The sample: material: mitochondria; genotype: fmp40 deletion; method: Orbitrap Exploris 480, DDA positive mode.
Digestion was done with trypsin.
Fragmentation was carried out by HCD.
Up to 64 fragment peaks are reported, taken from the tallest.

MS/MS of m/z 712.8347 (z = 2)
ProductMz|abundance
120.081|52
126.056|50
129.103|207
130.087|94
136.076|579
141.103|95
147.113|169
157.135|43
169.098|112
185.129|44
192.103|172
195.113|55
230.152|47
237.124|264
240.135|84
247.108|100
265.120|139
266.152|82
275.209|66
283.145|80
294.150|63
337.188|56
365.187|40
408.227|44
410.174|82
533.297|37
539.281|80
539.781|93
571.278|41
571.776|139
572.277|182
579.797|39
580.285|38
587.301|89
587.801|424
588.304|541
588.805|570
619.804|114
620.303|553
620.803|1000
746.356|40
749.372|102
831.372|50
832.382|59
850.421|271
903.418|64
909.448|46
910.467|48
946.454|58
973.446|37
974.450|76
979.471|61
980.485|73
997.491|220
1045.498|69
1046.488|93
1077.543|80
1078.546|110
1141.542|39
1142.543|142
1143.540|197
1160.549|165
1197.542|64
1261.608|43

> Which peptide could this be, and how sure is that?
1. YTYFTTDEEKK (0.99)

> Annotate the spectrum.
imm Y (136.076), y7 (850.421), a2 (237.124), y8 (997.491), y1-H2O (129.103), y9-H2O M+1 (1143.540), y9-H2O 2+ M+1 (572.277), y1 (147.113), y9 (1160.549), y9-H2O (1142.543), y9-H2O 2+ (571.776), b2 (265.120), y6 (749.372), b2-H2O (247.108), y1-NH3 (130.087), b3-H2O (410.174), y2 (275.209), y8-H2O (979.471), imm F (120.081), y10 (1261.608), y4 (533.297)